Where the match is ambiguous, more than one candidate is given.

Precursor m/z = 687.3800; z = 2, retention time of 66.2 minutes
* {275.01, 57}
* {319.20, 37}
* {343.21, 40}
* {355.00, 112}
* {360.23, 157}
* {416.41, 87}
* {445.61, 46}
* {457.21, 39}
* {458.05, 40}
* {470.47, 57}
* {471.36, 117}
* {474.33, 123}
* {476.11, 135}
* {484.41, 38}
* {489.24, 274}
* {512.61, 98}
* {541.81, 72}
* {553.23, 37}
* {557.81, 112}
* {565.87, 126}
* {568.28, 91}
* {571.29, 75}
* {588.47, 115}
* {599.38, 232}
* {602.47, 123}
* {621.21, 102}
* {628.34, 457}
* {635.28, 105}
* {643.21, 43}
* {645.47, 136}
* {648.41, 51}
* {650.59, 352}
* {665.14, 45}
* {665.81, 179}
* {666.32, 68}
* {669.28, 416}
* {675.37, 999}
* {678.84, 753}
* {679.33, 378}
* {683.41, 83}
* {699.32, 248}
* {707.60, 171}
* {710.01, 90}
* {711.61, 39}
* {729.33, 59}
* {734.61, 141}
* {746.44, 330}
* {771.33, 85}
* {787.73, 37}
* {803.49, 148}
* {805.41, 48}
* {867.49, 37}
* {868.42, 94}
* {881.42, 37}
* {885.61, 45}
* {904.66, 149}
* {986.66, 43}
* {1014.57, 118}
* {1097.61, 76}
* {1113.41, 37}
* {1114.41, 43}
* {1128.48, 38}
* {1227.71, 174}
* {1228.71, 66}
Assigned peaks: {"y3": 360.23, "y4": 489.24, "y5": 588.47, "y6": 675.37, "y7": 746.44, "y8": 803.49, "y12^2": 602.47, "b7": 628.34, "b8": 699.32, "b10": 885.61, "b11": 1014.57, "b12": 1128.48, "b13": 1227.71, "y4-18": 471.36, "y7-17": 729.33, "y11-18^2": 557.81, "b6-18": 553.23, "b10-18": 867.49, "p-18^2": 678.84, "p-17^2": 679.33, "b13+i": 1228.71}
Top candidate: AVAEVTGASVENVK
Estimated confidence: 99%
Competing matches: nothing close
Monoisotopic mass: 1372.7198 Da | Intensity explained: 53% | Cleavages seen: 9 of 13 | Observed mass: 1372.745 Da | Stretches of unproven order: A1-V2, A3-T6

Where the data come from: The sample originates from Desulfosarcina variabilis str. Montpellier. Experimental condition: strain: 3be13; material: cell pellet. Protein digestion was performed with trypsin. MS instrument: Bruker Daltonics amaZon series. Fragments were measured at unit resolution, so match them within 0.5 m/z.